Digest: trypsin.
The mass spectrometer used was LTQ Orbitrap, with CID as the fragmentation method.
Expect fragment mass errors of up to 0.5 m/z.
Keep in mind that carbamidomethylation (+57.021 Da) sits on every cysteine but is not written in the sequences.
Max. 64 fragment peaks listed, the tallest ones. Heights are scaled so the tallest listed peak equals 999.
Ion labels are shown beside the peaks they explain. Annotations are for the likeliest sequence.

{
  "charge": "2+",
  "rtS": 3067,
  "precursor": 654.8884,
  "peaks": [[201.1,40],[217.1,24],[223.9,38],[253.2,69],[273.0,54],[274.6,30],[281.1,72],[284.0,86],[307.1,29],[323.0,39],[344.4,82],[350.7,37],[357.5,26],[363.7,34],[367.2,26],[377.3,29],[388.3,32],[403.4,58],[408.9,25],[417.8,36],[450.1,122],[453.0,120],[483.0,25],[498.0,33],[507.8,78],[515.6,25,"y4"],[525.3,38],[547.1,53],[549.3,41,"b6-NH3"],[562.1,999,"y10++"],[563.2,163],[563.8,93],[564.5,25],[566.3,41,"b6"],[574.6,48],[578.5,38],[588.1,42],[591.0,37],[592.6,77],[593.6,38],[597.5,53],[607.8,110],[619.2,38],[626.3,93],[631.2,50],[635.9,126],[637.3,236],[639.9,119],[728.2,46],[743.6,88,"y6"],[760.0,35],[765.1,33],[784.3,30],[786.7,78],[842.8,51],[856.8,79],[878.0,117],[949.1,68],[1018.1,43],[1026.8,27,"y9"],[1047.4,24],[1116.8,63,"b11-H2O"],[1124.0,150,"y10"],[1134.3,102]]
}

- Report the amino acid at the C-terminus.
  Arginine, R.

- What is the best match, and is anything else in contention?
  1) NAPGILDLLQVR	0.99

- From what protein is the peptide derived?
  Beta-phosphoglucomutase (C8U37_10466, A0A2T5INP5), residues 118 to 129.

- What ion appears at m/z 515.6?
  The m/z 515.6 peak is y4, meaning the last 4 residues (LQVR), charge 1+.

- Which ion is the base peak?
  m/z 562.1 is y10++: the last 10 residues (PGILDLLQVR), charge 2+.

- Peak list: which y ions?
  y4, y6, y9 and y10.